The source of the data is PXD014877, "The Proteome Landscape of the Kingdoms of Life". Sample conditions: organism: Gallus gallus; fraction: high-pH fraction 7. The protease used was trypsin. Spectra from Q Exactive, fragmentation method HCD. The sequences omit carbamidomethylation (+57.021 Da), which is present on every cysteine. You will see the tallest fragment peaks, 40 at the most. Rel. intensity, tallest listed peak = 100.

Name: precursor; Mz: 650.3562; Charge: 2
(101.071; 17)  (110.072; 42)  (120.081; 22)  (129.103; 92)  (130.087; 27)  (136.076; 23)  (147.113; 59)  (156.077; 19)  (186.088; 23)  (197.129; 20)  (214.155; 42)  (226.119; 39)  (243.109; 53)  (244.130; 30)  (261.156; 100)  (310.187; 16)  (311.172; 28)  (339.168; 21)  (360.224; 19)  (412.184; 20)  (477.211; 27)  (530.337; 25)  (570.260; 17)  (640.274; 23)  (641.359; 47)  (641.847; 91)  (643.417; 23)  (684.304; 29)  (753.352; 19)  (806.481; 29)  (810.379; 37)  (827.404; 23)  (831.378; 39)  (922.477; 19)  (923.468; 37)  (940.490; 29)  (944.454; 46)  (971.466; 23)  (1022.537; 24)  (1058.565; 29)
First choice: QIDHYLGLVNK
Conf.: almost certain
Other possibilities: -
PTMs: none | Formula: C59H94N16O17 | Error: -0.3 ppm | Bonds covered: 7 of 10 | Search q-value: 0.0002 | Specificity: one end was not made by the enzyme | Order not fixed by the main ion series: Q1-I2, D3-H4, L6-G7
Ions assigned: [(101.07, "a1+"), (110.07, "imm. H"), (129.10, "y1-H2O+"), (130.09, "y1-NH3+"), (136.08, "imm. Y"), (147.11, "y1+"), (214.16, "a2+"), (244.13, "y2-NH3+"), (261.16, "y2+"), (339.17, "b3-H2O+"), (360.22, "y3+"), (477.21, "b4-NH3+"), (640.27, "b5-NH3+"), (641.85, "precursor-NH3++"), (643.42, "y6+"), (753.35, "b6-NH3+"), (806.48, "y7+"), (810.38, "b7-NH3+"), (827.40, "b7+"), (922.48, "b8-H2O+"), (923.47, "b8-NH3+"), (940.49, "b8+"), (1022.54, "b9-NH3+"), (1058.57, "y9+")]